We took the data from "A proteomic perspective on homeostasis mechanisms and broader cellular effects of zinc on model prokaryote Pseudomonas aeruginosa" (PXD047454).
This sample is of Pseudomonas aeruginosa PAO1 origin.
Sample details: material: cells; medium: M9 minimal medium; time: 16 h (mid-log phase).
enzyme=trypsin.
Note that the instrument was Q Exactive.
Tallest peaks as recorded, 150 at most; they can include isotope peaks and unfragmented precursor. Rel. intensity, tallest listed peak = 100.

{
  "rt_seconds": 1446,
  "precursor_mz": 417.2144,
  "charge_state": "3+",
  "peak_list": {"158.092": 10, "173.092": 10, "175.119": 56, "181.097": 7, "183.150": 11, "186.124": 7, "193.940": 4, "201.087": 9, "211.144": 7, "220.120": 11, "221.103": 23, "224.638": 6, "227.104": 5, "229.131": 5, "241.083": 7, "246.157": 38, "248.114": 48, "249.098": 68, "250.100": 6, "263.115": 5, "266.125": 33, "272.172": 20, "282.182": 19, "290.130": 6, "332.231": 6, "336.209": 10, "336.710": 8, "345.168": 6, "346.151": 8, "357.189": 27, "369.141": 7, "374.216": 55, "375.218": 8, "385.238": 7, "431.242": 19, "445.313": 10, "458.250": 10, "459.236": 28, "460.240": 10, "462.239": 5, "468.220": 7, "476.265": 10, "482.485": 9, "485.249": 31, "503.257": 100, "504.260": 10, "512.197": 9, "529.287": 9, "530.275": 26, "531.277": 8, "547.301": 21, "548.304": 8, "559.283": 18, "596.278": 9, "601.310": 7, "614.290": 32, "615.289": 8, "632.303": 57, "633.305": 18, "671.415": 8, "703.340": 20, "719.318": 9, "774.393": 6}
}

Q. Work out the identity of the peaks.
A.
y1-NH3 158.092
int(AE-CO) 173.092
y1 175.119
int(PL-CO) 183.150
int(AE) 201.087
int(PL) 211.144
y2-NH3 229.131
y2 246.157
b2-H2O 248.114
b2-NH3 249.098
b2-NH3 13C 250.100
b2 266.125
int(PLA) 282.182
b3-H2O 345.168
b3-NH3 346.151
y3-NH3 357.189
y3 374.216
y3 13C 375.218
b4-H2O 458.250
b4-NH3 459.236
b4-NH3 13C 460.240
b4 476.265
y4-H2O 485.249
y4 503.257
y4 13C 504.260
b5-H2O 529.287
b5-NH3 530.275
b5-NH3 13C 531.277
b5 547.301
b5 13C 548.304
b6-NH3 601.310
y5-H2O 614.290
y5-H2O 13C 615.289
y5 632.303
y5 13C 633.305
y6 703.340

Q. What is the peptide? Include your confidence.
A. QHPLAAEEQAR (confidence 0.99)